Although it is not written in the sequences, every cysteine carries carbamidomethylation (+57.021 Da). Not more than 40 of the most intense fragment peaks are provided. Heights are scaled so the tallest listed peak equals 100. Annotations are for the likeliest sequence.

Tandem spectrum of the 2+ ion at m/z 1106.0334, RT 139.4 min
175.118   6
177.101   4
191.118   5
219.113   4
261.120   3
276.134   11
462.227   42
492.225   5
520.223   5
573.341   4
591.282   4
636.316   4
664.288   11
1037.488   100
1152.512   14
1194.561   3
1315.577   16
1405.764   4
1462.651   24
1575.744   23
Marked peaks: 175.12 (y1 +R), 462.23 (y4 +GTE), 664.29 (y6 +SD), 1037.49 (y9 +PYL), 1152.51 (y10 +D), 1315.58 (y11 +Y), 1462.65 (y12 +F), 1575.74 (y13 +L), 219.11 (b2 +AF), 276.13 (b3 +G), 636.32 (b6 +FNV), 520.22 (b5-NH3), 191.12 (a2)
Potential peptides:
- AFGFNVLFYDPYLSDGTER (confident, 99%)
PTMs: none; Calculated monoisotopic mass: 2210.0320 Da; Explained intensity: 91%; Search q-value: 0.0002; From protein: C-terminal binding protein 1 (CTBP1, A0ABI7VU69); Order taken from the database: A1-F2, F4-V6, P11-L13, S14-D15, G16-E18

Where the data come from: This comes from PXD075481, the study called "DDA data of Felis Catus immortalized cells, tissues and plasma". The sample material stems from Felis catus. enzyme=trypsin. The peptide ions were fragmented by HCD; the mass spectrometer was Q Exactive HF.